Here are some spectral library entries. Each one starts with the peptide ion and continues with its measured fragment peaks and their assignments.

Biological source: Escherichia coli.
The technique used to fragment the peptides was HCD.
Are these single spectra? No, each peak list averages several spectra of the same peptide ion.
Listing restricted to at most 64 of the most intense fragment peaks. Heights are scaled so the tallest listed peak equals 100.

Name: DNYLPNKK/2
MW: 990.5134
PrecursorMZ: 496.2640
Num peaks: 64
69.227 24
70.029 13
70.065 91 imm. P
72.081 39
74.060 8
84.045 18
84.081 83 imm. K-17
86.097 73 imm. L/I
87.055 10 imm. N
88.039 56 a1
96.396 11
101.071 11
102.055 17
110.071 80
112.087 8
115.087 12
120.081 15
129.102 87 y1-18
130.086 22 y1-17
136.076 90 imm. Y
143.046 13
147.113 25 y1
155.082 5
157.134 7
158.092 7
175.119 42
184.108 6 int. PN-28
185.055 37
187.144 20
195.040 15
195.076 9
202.082 22 a2
212.067 15 b2-18
212.103 34 int. PN
213.051 19 b2-17
226.118 20
230.077 100 b2
242.636 6
243.145 14 int. NK
249.158 10
250.120 5
257.197 6 y2-18
275.207 22 y2
303.178 8
315.201 6
322.187 7
323.171 13
324.662 6
330.107 7
340.198 26 int. PNK
347.203 9
348.120 17
349.162 10
358.208 6
365.145 5 a3
374.199 18
389.250 8 y3
393.141 13 b3
444.221 6
469.277 8 y4-17
484.260 9
486.303 78 y4
599.389 15 y5
762.448 6 y6
Chance of being right: 99%

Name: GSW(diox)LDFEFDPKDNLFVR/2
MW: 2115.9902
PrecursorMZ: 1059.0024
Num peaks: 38
117.719 4
120.081 4 imm. F
129.102 6
174.055 6
175.119 15 y1
244.165 9
274.188 4 y2
303.448 14
345.120 14 b3-18
363.130 23 b3
399.226 5
421.255 6 y3
447.188 4 int. W(diox)LD
448.216 5 a4
476.215 6 b4
573.229 5 b5-18
591.241 9 b5
648.385 14 y5
738.302 5 b6
763.406 7 y6
763.884 11 y12^2
764.386 12 y12^2 iso1
821.395 4 y13^2
849.332 4 b7-18
867.344 7 b7
877.943 4 y14^2
971.529 4 y8-17
988.558 100 y8
1041.526 5
1049.998 6 parent-18^2
1050.496 10 parent-17^2
1103.582 15 y9
1104.571 9 y9 iso1
1105.554 7
1129.450 6 b9
1250.647 18 y10
1379.690 9 y11
1642.765 5
Chance of being right: 99%

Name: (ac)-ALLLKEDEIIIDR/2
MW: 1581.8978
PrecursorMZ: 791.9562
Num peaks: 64
101.072 18
110.072 13
120.081 21
129.102 60
130.087 15
136.076 21
147.113 27
165.069 63
171.113 12
173.129 11
175.119 31 y1
199.145 19 a2
199.180 14
200.140 8
201.124 18
209.129 17 b2-18
212.103 18
213.160 9
226.119 11
227.140 36 b2
227.176 16
228.136 10
244.130 14
246.182 10
259.074 20
276.102 87
278.098 13
283.141 9
298.211 10
303.442 14
311.172 24
326.243 8
340.223 29 b3
343.200 10
360.225 26
375.170 100
377.170 18
459.293 11
488.254 24
565.812 14 y9^2
587.351 18
622.349 10 y10^2
678.890 9 y11^2
702.381 8
759.399 41
782.952 69 parent-18^2
829.451 10
872.480 12
873.478 29 y7
886.492 12
943.035 17
958.543 20
959.524 20
999.079 9
999.572 26
1002.514 44 y8
1016.538 45
1017.541 55
1049.111 15
1129.630 11
1130.613 44 y9
1243.679 25 y10
1314.700 11
1315.702 21
Chance of being right: 99%

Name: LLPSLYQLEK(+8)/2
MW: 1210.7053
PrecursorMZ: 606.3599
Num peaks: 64
90.095 59
101.071 23 imm. Q
102.055 16 imm. E
110.071 36
120.081 100
129.102 24
130.065 8
136.076 63 imm. Y
137.103 38
137.116 47 y1-18
141.102 53
155.127 42 y1
157.097 36
157.133 8
159.092 24
167.081 29
169.097 73
169.133 20
173.128 14
175.119 13
181.097 17
183.149 33
185.092 40
185.128 21
185.165 17
196.144 10
197.128 25
198.087 8
199.180 78 a2
201.123 16
211.144 9
213.159 10
214.154 8
216.098 8
224.139 10
227.175 13 b2
230.077 12
242.149 12
249.159 12
266.159 21 y2-18
277.154 8
280.165 31
282.181 42
284.123 8
284.170 15 y2
292.129 53
353.218 47
364.186 8 int. SLY
381.213 10
397.253 27 y3
433.243 13
461.239 13 int. PSLY
478.266 10
492.244 10 int. SLYQ
507.301 9 y4-18
508.284 17 y4-17
525.311 16 y4
589.297 13 int. PSLYQ
633.370 10
688.374 30 y5
801.459 21 y6
887.405 10
888.490 48 y7
985.543 16 y8
Chance of being right: 99%